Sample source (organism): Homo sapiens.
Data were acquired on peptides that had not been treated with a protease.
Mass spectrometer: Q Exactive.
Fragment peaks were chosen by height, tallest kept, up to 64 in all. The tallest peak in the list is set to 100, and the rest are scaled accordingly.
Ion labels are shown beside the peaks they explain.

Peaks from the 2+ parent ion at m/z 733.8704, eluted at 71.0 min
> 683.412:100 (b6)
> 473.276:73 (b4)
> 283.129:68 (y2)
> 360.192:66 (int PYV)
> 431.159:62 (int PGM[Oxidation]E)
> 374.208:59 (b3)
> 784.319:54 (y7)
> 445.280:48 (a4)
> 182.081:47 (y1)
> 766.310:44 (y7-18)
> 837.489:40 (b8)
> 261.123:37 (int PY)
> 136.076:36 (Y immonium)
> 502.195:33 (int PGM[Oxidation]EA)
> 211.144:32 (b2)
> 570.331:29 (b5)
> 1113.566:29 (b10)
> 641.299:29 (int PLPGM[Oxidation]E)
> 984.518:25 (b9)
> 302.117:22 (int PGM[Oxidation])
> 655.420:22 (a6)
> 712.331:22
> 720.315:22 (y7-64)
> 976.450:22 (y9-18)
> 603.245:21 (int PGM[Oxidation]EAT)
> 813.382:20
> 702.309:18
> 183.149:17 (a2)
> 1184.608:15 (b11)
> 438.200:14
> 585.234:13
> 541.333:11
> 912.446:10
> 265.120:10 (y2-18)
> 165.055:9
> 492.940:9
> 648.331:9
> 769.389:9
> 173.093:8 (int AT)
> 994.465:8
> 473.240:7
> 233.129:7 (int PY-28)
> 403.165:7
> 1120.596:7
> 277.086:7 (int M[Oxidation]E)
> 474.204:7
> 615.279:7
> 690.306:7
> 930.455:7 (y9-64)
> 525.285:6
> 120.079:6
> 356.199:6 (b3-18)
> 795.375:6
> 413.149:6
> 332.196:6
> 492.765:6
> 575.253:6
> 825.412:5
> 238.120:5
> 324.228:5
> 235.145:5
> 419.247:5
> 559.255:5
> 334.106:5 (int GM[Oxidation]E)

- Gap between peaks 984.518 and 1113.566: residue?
  A gap of 129.048 fits glutamate (E), residue mass 129.043.

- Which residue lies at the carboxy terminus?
  Tyrosine, symbol Y.

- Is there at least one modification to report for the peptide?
  Yes (oxidation on M9).

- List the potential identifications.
  LPYVPLPGM[Oxidation]EATY (prob. 99%)

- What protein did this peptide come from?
  Protein PRR14L (PRR14L, Q5THK1), residues 1923 to 1935.

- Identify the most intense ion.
  m/z 683.412, ion b6, the first 6 residues (LPYVPL), charge 1+.

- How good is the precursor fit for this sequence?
  The error is +6.8 ppm, given a calculated m/z of 733.8654.